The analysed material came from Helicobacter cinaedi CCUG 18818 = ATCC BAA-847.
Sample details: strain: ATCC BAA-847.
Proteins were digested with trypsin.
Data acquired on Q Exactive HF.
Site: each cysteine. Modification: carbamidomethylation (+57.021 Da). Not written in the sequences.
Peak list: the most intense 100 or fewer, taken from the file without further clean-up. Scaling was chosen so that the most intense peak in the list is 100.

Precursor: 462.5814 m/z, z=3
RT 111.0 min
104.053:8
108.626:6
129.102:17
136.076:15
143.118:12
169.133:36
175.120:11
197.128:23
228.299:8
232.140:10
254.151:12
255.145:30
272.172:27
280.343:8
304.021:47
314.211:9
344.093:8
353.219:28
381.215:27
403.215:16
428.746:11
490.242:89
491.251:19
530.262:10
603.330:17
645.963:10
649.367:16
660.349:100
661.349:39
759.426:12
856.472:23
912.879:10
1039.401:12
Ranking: {"ELGVMPVGLSMPR": "99%"}
Chemical formula: C60H104N16O17S2
Theoretical neutral mass: 1384.7207 Da
Mass error: +1.2 ppm
Share of listed intensity explained: 68%
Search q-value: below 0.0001
Neutral mass: 1384.722 Da
Annotated peaks: y1 +R (175.120); y2 +P (272.172); y3 +M (403.215); y4 +S (490.242); y5 +L (603.330); y6 +G (660.349); y7 +V (759.426); y8 +P (856.472); y8^2 (428.746); b5 (530.262); y2-NH3 (255.145); b4-H2O (381.215); int. PV-CO (169.133); int. PV (197.128); int. PVG (254.151); immonium M (104.053); y6 iso1 (661.349)